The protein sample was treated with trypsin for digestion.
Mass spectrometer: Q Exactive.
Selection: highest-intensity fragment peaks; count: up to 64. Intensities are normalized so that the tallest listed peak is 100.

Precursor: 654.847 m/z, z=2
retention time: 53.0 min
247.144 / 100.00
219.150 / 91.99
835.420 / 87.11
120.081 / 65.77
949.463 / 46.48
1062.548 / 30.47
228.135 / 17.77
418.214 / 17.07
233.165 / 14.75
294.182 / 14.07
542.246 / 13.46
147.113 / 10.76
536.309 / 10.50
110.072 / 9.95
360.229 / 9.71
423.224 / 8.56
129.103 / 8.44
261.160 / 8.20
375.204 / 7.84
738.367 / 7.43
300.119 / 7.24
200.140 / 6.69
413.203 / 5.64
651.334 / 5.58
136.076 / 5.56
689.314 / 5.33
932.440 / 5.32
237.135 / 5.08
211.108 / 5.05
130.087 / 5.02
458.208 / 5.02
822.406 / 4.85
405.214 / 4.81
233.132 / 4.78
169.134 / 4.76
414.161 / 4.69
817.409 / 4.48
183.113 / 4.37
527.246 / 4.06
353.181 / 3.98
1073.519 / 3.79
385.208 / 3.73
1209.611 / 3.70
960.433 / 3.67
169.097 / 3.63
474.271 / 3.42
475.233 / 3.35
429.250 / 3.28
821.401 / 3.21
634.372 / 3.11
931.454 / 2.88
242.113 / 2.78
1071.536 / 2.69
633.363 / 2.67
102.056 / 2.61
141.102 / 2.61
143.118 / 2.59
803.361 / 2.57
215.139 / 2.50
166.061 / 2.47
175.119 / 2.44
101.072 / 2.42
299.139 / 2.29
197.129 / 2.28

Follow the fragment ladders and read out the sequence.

The precursor at m/z 654.847, charge 2+, has a neutral mass of 1307.679 Da.

The y ions, taken from the C-terminus, build up from water plus a proton (19.018):
y1 147.113: +128.095 = K
y2 294.182: +147.069 = F
y3 423.224: +129.042 = E
y4 536.309: +113.085 = L/I
y5 651.334: +115.025 = D
y6 738.367: +87.033 = S
y7 835.420: +97.053 = P
y8 949.463: +114.043 = N
y9 1062.548: +113.085 = L/I
y10 1209.611: +147.063 = F
Mass difference, last y ion to MH+: 99.08 = V

b ions, from the N-terminus, starting at a proton (1.007):
b2 247.144: +246.137 = a gap (could be F + V, in either order)
b3 360.229: +113.085 = L/I
b4 474.271: +114.042 = N

Spectrum assigned to VFINPSDIEFK (calc. 1307.676 Da). These steps cannot tell L from I.

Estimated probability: 0.99
Interpreted peaks: [(147.113, "y1 +K"), (294.182, "y2 +F"), (423.224, "y3 +E"), (536.309, "y4 +I"), (651.334, "y5 +D"), (738.367, "y6 +S"), (835.420, "y7 +P"), (418.214, "y7^2"), (949.463, "y8 +N"), (475.233, "y8^2"), (1062.548, "y9 +I"), (1209.611, "y10 +F"), (247.144, "b2 +VF"), (360.229, "b3 +I"), (474.271, "b4 +N"), (129.103, "y1-H2O"), (130.087, "y1-NH3"), (405.214, "y3-H2O"), (817.409, "y7-H2O"), (931.454, "y8-H2O"), (932.440, "y8-NH3"), (219.150, "a2"), (200.140, "internal IN-CO"), (228.135, "internal IN"), (233.165, "internal FI-CO"), (261.160, "internal FI"), (299.139, "internal NPS"), (300.119, "internal PSD"), (375.204, "internal FIN"), (413.203, "internal PSDI"), (414.161, "internal NPSD"), (542.246, "internal PSDIE"), (689.314, "internal PSDIEF"), (102.056, "imm. E"), (120.081, "imm. F")]